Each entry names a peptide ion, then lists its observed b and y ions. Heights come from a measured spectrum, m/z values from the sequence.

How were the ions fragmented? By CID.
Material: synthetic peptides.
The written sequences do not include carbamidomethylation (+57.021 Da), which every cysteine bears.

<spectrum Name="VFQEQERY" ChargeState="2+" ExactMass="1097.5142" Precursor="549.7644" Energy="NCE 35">
<m_z>999.453 917.448 852.385 761.346 724.326 632.304 595.283 504.245 500.230 467.225 459.227 426.696 375.203 338.182 298.145 247.144 182.081</m_z>
<int>6 16 100 8 69 13 34 16 32 32 63 55 21 27 3 35 18</int>
<label>"y(7)" "b(7)" "y(6)" "b(6)" "y(5)" "b(5)" "y(4)" "b(4)" "y(7)²⁺" "y(3)" "b(7)²⁺" "y(6)²⁺" "b(3)" "y(2)" "y(4)²⁺" "b(2)" "y(1)"</label>
</spectrum>

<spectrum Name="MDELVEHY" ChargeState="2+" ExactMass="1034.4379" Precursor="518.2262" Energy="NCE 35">
<m_z>904.405 854.371 789.378 717.312 660.335 588.270 547.251 489.201 452.706 448.183 427.689 395.193 376.117 319.140 247.075 182.081</m_z>
<int>54 18 81 10 52 23 100 52 2 61 20 3 42 17 48 24</int>
<label>"y(7)" "b(7)" "y(6)" "b(6)" "y(5)" "b(5)" "y(4)" "b(4)" "y(7)²⁺" "y(3)" "b(7)²⁺" "y(6)²⁺" "b(3)" "y(2)" "b(2)" "y(1)"</label>
</spectrum>

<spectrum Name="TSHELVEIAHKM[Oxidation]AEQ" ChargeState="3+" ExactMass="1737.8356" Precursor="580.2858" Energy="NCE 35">
<m_z>980.505 909.468 830.383 819.401 796.384 775.885 759.345 732.369 707.356 696.851 667.341 642.834 623.333 622.286 568.273 559.285 536.758 490.756 472.237 455.188 415.695 398.695 380.176 326.146</m_z>
<int>8 8 8 4 75 54 21 17 75 4 12 38 12 17 79 100 8 17 25 21 8 4 12 12</int>
<label>"b(9)" "b(8)" "y(7)" "y(14)²⁺" "b(7)" "y(13)²⁺" "y(6)" "b(13)²⁺" "y(12)²⁺" "b(12)²⁺" "b(6)" "y(11)²⁺" "b(11)²⁺" "y(5)" "b(5)" "b(10)²⁺" "y(9)²⁺" "b(9)²⁺" "y(8)²⁺" "b(4)" "y(7)²⁺" "b(7)²⁺" "y(6)²⁺" "b(3)"</label>
</spectrum>

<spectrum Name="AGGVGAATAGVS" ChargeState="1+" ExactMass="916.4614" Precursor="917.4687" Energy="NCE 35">
<m_z>812.426 789.410 713.358 656.336 633.320 585.299 505.262 484.251</m_z>
<int>100 3 13 13 2 6 2 3</int>
<label>"b(11)" "y(10)" "b(10)" "b(9)" "y(8)" "b(8)" "y(6)" "b(7)"</label>
</spectrum>

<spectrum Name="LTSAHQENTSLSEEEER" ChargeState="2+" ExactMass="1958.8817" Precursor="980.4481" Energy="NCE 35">
<m_z>1785.777 1745.757 1658.725 1656.735 1587.688 1527.692 1450.629 1398.650 1322.571 1269.607 1193.528 1182.575 1079.485 1069.491 982.459 923.906 893.392 891.405 881.411 873.382 829.866 794.348 778.321 767.368 725.818 691.289 638.326 562.247 535.249 510.267 433.204 304.162</m_z>
<int>9 2 6 12 19 11 78 12 100 7 77 23 44 8 2 11 4 30 19 65 15 66 81 29 2 16 29 25 2 28 14 12</int>
<label>"b(16)" "y(15)" "y(14)" "b(15)" "y(13)" "b(14)" "y(12)" "b(13)" "y(11)" "b(12)" "y(10)" "b(11)" "y(9)" "b(10)" "b(9)" "y(16)²⁺" "b(16)²⁺" "y(7)" "b(8)" "y(15)²⁺" "y(14)²⁺" "y(13)²⁺" "y(6)" "b(7)" "y(12)²⁺" "y(5)" "b(6)" "y(4)" "b(10)²⁺" "b(5)" "y(3)" "y(2)"</label>
</spectrum>

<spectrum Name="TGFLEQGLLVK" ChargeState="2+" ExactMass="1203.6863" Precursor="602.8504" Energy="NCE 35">
<m_z>1058.588 1046.625 959.520 899.556 846.436 786.472 733.352 676.330 657.429 552.327 548.271 529.371 523.816 472.349 450.282 419.229 359.265 306.145 246.181</m_z>
<int>38 9 17 75 19 100 4 14 50 3 23 43 56 12 4 17 29 45 12</int>
<label>"b(10)" "y(9)" "b(9)" "y(8)" "b(8)" "y(7)" "b(7)" "b(6)" "y(6)" "y(10)²⁺" "b(5)" "y(5)" "y(9)²⁺" "y(4)" "y(8)²⁺" "b(4)" "y(3)" "b(3)" "y(2)"</label>
</spectrum>